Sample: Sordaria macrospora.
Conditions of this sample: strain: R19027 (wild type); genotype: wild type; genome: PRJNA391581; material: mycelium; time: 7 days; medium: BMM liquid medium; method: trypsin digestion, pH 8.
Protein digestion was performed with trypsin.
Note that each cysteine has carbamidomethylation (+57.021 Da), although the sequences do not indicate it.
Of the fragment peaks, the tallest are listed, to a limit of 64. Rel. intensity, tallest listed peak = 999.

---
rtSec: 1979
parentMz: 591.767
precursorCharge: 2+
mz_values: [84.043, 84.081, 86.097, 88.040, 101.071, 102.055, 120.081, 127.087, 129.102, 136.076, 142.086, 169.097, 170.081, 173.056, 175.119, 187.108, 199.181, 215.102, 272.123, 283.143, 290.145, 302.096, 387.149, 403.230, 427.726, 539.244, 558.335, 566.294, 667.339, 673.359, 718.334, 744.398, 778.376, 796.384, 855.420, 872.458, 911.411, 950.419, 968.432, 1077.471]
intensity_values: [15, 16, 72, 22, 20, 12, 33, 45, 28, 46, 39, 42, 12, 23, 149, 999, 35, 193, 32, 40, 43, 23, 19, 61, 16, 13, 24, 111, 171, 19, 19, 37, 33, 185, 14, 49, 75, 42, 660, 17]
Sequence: DVGDETYLDR
Estimated probability: 99%
Calculated monoisotopic mass: 1181.5200 Da; Matched intensity: 85%; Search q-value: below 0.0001; Source protein: Uncharacterized protein (SMACR_03494, A0A8S8ZFB4); Location: 64-73; Order not shown by the fragments: D1-V2
What each peak is:
84.043  imm. E-H2O
86.097  imm. L/I
88.040  a1
102.055  imm. E
136.076  imm. Y
173.056  internal GD
175.119  y1
187.108  a2
215.102  b2
272.123  b3
290.145  y2
302.096  internal GDE
387.149  b4
403.230  y3
566.294  y4
667.339  y5
778.376  y6-H2O
796.384  y6
911.411  y7
950.419  y8-H2O
968.432  y8
Apparently also in the isolation window: FYQADGNVLR/2 at m/z 591.80, with y5 558.335, y6 673.359, y7 744.398, y8 872.458